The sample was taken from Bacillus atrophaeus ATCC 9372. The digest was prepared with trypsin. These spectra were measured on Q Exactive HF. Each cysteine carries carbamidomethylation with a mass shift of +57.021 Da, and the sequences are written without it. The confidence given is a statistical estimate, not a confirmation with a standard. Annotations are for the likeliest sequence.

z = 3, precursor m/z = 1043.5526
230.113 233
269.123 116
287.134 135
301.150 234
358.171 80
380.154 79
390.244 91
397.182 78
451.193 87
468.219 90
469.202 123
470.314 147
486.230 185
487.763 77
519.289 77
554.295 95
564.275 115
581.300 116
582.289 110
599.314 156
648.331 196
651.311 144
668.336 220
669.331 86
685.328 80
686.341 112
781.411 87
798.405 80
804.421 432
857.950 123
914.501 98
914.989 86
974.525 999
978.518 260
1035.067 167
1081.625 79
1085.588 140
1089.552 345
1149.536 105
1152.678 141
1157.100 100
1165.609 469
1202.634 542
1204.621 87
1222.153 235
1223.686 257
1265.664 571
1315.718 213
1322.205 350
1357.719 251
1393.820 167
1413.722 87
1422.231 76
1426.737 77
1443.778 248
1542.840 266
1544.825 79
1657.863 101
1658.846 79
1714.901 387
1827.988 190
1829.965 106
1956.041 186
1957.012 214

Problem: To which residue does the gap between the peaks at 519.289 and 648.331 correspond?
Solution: Gap 129.042: glutamate (E), residue mass 129.043.

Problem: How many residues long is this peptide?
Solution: 30 amino acid residues.

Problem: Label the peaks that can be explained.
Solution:
- 230.11: int. QT
- 269.12: b3-H2O
- 287.13: b3
- 301.15: int. TQA
- 358.17: int. QTQ
- 390.24: y3
- 397.18: b4-H2O
- 468.22: b5-H2O
- 469.20: b5-NH3
- 486.23: b5
- 487.76: y9 2+
- 519.29: y4
- 581.30: b6-H2O
- 582.29: b6-NH3
- 599.31: b6
- 648.33: y5
- 668.34: b7-H2O
- 686.34: b7
- 781.41: b8-H2O
- 804.42: y7
- 857.95: y16 2+
- 914.50: y17 2+
- 974.53: y9
- 978.52: y19 2+
- 1035.07: y20 2+
- 1085.59: y21 2+
- 1089.55: y10
- 1157.10: y22-NH3 2+
- 1165.61: y22 2+
- 1202.63: y11
- 1222.15: y23 2+
- 1265.66: y24 2+
- 1315.72: y12
- 1322.21: y25 2+
- 1357.72: y26 2+
- 1426.74: y13-NH3
- 1443.78: y13
- 1542.84: y14
- 1657.86: y15
- 1714.90: y16
- 1827.99: y17
- 1956.04: y19

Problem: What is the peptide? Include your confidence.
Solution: GQTQALSICTLGALGDVQILDGLGVEESKR
ID confidence: strong, 90%

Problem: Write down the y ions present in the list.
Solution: y3, y4, y5, y7, y9, y10, y11, y12, y13, y14, y15, y16, y17, y19, y20, y21, y22, y23, y24, y25 and y26.